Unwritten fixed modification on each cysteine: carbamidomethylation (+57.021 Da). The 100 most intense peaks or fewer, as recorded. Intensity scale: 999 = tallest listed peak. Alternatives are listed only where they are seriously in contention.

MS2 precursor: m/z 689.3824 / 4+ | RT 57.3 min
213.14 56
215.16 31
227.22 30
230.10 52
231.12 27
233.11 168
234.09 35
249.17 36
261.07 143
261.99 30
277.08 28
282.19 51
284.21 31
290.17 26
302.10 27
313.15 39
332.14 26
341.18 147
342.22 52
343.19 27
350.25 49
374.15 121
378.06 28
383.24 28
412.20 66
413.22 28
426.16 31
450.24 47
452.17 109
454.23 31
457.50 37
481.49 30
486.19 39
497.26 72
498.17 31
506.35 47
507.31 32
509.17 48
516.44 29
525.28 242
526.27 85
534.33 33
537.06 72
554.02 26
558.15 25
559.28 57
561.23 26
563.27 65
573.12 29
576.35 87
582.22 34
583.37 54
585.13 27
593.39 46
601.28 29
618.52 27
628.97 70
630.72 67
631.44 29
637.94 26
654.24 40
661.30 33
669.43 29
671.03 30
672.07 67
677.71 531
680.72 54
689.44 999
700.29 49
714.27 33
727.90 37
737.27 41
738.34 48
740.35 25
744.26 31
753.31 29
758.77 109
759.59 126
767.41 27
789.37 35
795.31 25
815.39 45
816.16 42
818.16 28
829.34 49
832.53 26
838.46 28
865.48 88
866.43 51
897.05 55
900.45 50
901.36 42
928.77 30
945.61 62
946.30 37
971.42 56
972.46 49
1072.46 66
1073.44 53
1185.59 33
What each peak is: 412.20 b4, 450.24 y3, 452.17 y12 3+, 486.19 y8 2+, 497.26 a5, 506.35 y13 3+, 525.28 b5, 526.27 b5 isotope, 563.27 y4, 593.39 y10 2+, 628.97 y11 2+, 630.72 y16 3+, 677.71 y12 2+, 700.29 y5, 758.77 y13 2+, 815.39 y14 2+, 829.34 y6, 865.48 b8, 866.43 b8 isotope, 897.05 y15 2+, 900.45 y7, 945.61 y16 2+, 971.42 y8, 1072.46 y9, 1073.44 y9 isotope, 1185.59 y10
Possible identities: {"KVALIPDQPYLYPALTAAEHIQFR": "99%"}
PTMs: none
Molecular formula: C130H200N32O34
Monoisotopic mass: 2753.4905 Da
Mass error: +3.6 ppm
Intensity explained: 35%
Neutral mass: 2753.500 Da

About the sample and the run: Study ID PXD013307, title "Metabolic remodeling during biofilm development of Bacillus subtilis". Species: Bacillus subtilis subsp. subtilis NCIB 3610 = ATCC 6051 = DSM 10. Recorded for this sample: strain: NCIB 3610; material: pellicle biofilm cells; time: 28 h. Protein digestion was performed with trypsin. Spectra were acquired by HCD fragmentation. Fragment masses are of low resolution, good to about 0.5 m/z.